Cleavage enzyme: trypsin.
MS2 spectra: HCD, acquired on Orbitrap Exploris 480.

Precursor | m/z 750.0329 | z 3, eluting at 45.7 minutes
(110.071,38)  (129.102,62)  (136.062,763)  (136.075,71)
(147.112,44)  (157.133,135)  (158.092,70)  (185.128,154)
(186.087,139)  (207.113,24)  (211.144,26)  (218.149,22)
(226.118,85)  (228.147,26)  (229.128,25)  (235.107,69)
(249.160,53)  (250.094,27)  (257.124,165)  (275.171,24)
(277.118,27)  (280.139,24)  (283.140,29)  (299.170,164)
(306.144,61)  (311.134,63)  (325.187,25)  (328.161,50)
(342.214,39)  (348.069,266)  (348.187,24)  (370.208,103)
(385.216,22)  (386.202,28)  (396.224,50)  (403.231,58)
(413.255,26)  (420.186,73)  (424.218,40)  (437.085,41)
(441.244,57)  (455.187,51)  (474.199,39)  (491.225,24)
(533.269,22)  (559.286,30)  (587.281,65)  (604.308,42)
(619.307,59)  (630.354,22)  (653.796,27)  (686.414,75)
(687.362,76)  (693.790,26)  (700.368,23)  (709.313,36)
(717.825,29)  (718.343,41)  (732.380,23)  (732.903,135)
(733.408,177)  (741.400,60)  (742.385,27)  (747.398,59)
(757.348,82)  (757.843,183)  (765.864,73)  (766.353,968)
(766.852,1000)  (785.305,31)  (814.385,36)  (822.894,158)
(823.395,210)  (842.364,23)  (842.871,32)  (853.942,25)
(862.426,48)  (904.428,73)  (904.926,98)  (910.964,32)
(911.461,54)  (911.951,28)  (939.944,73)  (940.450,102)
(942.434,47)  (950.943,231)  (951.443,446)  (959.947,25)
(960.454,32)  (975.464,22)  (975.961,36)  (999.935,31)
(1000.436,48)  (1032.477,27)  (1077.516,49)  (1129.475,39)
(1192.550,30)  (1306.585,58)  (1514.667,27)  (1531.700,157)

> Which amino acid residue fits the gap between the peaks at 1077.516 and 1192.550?
The gap amounts to 115.034; the matching residue is aspartate (D) at residue mass 115.027.

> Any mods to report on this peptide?
Yes, this peptide has deamidation on N14.

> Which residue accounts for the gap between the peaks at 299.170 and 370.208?
Observed 71.038, residue mass 71.037, matched to alanine (A).

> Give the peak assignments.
{"147.112": "y1", "275.171": "y2", "403.231": "y3", "619.307": "y5", "747.398": "y6", "862.426": "y7", "1077.516": "y9", "1192.550": "y10", "1306.585": "y11", "653.796": "y11++", "717.825": "y12++", "1531.700": "y13", "766.353": "y13++", "822.894": "y14++", "904.428": "y15++", "939.944": "y16++", "975.464": "y17++", "1032.477": "y18++", "185.128": "b2", "299.170": "b3", "370.208": "b4", "441.244": "b5", "604.308": "b6", "129.102": "y1-H2O", "385.216": "y3-H2O", "386.202": "y3-NH3", "709.313": "y12-NH3++", "1514.667": "y13-NH3", "757.348": "y13-H2O++", "757.843": "y13-NH3++", "814.385": "y14-NH3++", "424.218": "b5-NH3", "587.281": "b6-NH3", "700.368": "b7-NH3", "157.133": "a2", "342.214": "a4", "257.124": "int. ANA", "306.144": "int. AAY", "328.161": "int. ANAA", "420.186": "int. NAAY", "455.187": "int. PQND", "136.075": "Imm-Y", "766.852": "y13++ isotope", "823.395": "y14++ isotope", "904.926": "y15++ isotope", "940.450": "y16++ isotope", "975.961": "y17++ isotope"}

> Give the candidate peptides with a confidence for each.
LANAAYIPQNDNTN(+0.98)KTDQQK
ID confidence: good

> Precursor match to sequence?
From the calculated m/z, 750.0329, an error of +0.1 ppm follows.